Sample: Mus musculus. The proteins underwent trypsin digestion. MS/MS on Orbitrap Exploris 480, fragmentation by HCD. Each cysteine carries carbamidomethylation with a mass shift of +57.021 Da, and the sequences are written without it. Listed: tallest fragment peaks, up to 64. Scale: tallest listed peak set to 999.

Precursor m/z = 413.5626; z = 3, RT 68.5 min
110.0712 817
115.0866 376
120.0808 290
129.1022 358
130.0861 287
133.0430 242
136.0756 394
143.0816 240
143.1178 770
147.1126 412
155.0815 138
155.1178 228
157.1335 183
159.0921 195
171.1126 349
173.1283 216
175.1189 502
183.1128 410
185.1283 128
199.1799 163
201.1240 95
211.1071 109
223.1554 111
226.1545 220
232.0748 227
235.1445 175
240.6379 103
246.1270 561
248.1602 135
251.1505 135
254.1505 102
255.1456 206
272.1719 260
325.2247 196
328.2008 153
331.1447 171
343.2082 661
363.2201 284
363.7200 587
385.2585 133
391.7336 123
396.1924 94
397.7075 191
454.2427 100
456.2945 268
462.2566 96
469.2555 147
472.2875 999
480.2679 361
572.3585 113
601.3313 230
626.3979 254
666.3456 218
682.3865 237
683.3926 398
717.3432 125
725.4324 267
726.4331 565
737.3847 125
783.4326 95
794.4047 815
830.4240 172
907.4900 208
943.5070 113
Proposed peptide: AAALEAHLDVTK
Estimated probability: 0.90
Matched intensity: 16%
Bond coverage: 5 of 11
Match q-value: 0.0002
From protein: Nuclear speckle splicing regulatory protein 1 (Nsrp1, Q5NCR9)
Location: 164-175
Organism: Mus musculus
Neutral mass: 1237.666 Da
Residues whose order the peaks leave open: A3-E5, A6-L8, D9-V10
Fragment ions:
110.0712 817 imm H
115.0866 376 a2
120.0808 290 ?
129.1022 358 y1-H2O
130.0861 287 y1-NH3
133.0430 242 ?
136.0756 394 ?
143.0816 240 b2
143.1178 770 ?
147.1126 412 y1
155.0815 138 ?
155.1178 228 ?
157.1335 183 ?
159.0921 195 ?
171.1126 349 ?
173.1283 216 ?
175.1189 502 ?
183.1128 410 ?
185.1283 128 ?
199.1799 163 ?
201.1240 95 ?
211.1071 109 ?
223.1554 111 ?
226.1545 220 ?
232.0748 227 ?
235.1445 175 ?
240.6379 103 ?
246.1270 561 ?
248.1602 135 y2
251.1505 135 ?
254.1505 102 ?
255.1456 206 ?
272.1719 260 ?
325.2247 196 ?
328.2008 153 ?
331.1447 171 ?
343.2082 661 ?
363.2201 284 ?
363.7200 587 ?
385.2585 133 ?
391.7336 123 ?
396.1924 94 ?
397.7075 191 ?
454.2427 100 ?
456.2945 268 ?
462.2566 96 y4
469.2555 147 ?
472.2875 999 ?
480.2679 361 ?
572.3585 113 ?
601.3313 230 ?
626.3979 254 ?
666.3456 218 ?
682.3865 237 ?
683.3926 398 ?
717.3432 125 ?
725.4324 267 ?
726.4331 565 ?
737.3847 125 ?
783.4326 95 y7
794.4047 815 ?
830.4240 172 ?
907.4900 208 ?
943.5070 113 ?
Apparently also in the isolation window: VACIGAWHPAR (3+), giving b2 171.1126, y1 175.1189, b3 331.1447, y3 343.2082, y4 480.2679, y5 666.3456, y6 737.3847, y7 794.4047, y8 907.4900